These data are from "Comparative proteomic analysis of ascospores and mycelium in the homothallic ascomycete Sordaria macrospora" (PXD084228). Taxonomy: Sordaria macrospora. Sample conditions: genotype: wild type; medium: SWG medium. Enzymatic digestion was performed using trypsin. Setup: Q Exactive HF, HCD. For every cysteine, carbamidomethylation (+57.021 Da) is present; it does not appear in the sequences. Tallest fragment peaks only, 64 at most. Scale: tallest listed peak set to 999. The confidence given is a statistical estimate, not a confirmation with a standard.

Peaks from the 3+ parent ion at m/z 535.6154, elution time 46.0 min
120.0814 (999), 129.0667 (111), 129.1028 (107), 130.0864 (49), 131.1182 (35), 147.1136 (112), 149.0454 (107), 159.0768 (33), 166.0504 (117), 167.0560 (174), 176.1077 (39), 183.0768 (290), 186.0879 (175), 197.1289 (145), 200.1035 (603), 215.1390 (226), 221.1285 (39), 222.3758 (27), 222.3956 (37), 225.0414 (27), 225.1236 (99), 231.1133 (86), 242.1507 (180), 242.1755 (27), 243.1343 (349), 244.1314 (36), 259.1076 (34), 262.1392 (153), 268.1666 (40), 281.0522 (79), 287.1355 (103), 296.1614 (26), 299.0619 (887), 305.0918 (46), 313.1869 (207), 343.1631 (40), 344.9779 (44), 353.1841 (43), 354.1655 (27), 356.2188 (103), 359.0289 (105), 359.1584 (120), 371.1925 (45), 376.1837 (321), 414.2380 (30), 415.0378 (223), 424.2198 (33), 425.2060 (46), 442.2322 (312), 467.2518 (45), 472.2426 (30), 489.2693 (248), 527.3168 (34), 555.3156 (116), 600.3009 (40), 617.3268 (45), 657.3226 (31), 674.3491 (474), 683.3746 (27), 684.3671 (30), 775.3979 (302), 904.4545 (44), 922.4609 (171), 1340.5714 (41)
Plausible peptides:
1) AQLEIQFTGQLNDK (very high, 99%)
PTMs: none | Precursor error: +2.4 ppm | Cleavages seen: 12 of 13 | Taxon: Sordaria macrospora
Explained peaks:
| m/z | ion |
|---|---|
| 120.0814 | imm(F) |
| 129.1028 | y1-H2O |
| 130.0864 | y1-NH3 |
| 147.1136 | y1 |
| 159.0768 | internal TG |
| 183.0768 | b2-NH3 |
| 186.0879 | internal GQ |
| 200.1035 | b2 |
| 215.1390 | internal LE-CO |
| 225.1236 | internal LE-H2O |
| 242.1507 | internal QL |
| 243.1343 | internal LE |
| 244.1314 | y2-H2O |
| 262.1392 | y2 |
| 287.1355 | internal TGQ |
| 296.1614 | b3-NH3 |
| 313.1869 | b3 |
| 343.1631 | internal LND |
| 353.1841 | internal QLE-H2O |
| 356.2188 | internal LEI |
| 359.1584 | y3-NH3 |
| 371.1925 | internal QLE |
| 376.1837 | y3 |
| 414.2380 | a4 |
| 424.2198 | b4-H2O |
| 425.2060 | b4-NH3 |
| 442.2322 | b4 |
| 472.2426 | y4-NH3 |
| 489.2693 | y4 |
| 527.3168 | a5 |
| 555.3156 | b5 |
| 600.3009 | y5-NH3 |
| 617.3268 | y5 |
| 657.3226 | y6-NH3 |
| 674.3491 | y6 |
| 683.3746 | b6 |
| 775.3979 | y7 |
| 904.4545 | y8-H2O |
| 922.4609 | y8 |